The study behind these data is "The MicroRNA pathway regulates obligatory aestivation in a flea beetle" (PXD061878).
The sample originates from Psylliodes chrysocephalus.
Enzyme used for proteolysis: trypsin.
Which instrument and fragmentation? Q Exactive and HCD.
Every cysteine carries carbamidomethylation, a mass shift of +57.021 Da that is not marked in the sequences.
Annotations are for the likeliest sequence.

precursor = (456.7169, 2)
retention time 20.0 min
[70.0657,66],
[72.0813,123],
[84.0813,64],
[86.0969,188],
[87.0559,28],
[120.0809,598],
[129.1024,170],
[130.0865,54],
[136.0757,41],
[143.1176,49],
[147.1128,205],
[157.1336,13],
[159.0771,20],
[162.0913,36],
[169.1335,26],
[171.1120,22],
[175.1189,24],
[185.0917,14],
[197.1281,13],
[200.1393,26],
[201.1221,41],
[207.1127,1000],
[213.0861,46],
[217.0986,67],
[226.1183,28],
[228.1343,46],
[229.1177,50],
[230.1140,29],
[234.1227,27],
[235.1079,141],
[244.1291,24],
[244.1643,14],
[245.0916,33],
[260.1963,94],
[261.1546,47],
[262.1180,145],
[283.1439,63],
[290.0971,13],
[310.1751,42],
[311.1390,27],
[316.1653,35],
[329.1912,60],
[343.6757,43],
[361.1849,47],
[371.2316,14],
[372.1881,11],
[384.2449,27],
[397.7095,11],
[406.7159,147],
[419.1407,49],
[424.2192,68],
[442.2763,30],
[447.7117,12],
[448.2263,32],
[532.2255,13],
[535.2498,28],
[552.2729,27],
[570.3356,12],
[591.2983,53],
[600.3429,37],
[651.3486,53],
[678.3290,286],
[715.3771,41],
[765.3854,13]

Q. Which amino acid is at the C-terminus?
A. The residue is lysine (K).

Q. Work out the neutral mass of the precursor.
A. 911.419 Da, the result of (m/z minus 1.00728) times 2.

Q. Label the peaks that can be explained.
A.
84.0813	imm. K-NH3
86.0969	imm. L/I
120.0809	imm. F
129.1024	y1-H2O+
130.0865	y1-NH3+
147.1128	y1+
207.1127	a2+
217.0986	b2-H2O+
235.1079	b2+
260.1963	y2+
290.0971	int. SSD
371.2316	y3-H2O+
419.1407	int. SSDE
447.7117	precursor-H2O++
591.2983	y5+
678.3290	y6+

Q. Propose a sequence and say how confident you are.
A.
* SFSSDELK - highly likely
Probable second peptide in the scan: FNVQYNK [z=2] - y2+ 261.1546, b2+ 262.1180, b3+ 361.1849, y3+ 424.2192, y5+ 651.3486, y6+ 765.3854